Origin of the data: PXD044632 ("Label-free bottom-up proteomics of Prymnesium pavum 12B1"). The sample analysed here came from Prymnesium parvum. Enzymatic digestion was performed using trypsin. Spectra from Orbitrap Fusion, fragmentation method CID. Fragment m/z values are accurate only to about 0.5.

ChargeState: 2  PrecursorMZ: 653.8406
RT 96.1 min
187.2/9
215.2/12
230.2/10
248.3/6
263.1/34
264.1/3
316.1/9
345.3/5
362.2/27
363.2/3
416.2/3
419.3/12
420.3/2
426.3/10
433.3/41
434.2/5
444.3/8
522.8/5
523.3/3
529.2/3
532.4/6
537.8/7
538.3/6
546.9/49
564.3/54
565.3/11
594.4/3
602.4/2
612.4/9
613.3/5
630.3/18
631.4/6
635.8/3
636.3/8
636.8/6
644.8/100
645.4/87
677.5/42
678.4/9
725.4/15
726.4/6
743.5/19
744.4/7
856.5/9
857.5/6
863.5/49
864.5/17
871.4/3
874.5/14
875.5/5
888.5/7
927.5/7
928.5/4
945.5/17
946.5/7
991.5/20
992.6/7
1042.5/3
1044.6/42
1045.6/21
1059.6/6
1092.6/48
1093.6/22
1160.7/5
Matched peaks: y2 +TK 248.3, y3 +N 362.2, y4 +A 433.3, y5 +M 564.3, y6 +L 677.5, y7 +W 863.5, y8 +Q 991.5, y9 +T 1092.6, y9^2 546.9, b2 +TL 215.2, b3 +T 316.1, b4 +Q 444.3, b5 +W 630.3, b6 +L 743.5, b7 +M 874.5, b8 +A 945.5, b9 +N 1059.6, b10 +T 1160.7, y2-H2O 230.2, y3-NH3 345.3, b4-H2O 426.3, b5-H2O 612.4, b6-H2O 725.4, b7-H2O 856.5, b8-H2O 927.5, b9-NH3 1042.5, a2 187.2, a5 602.4, p-H2O^2 644.8, y3+i 363.2, y4+i 434.2, y5+i 565.3, b5+i 631.4, y6+i 678.4, b6+i 744.4, y7+i 864.5, b7+i 875.5, b8+i 946.5, y8+i 992.6, y9+i 1093.6
Proposed sequence: TLTQWLMANTK (0.99)
Formula: C58H95N15O17S
Mass error: -6.5 ppm
Intensity explained: 72%
Cleavages seen: 9 of 10
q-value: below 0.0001
From protein: Fructose-1,6-bisphosphatase, cytosolic (AB1Y20_002302, A0AB34JBB3)
Taxon: Prymnesium parvum
Observed mass: 1305.667 Da
Residues the ladder does not order: T1-L2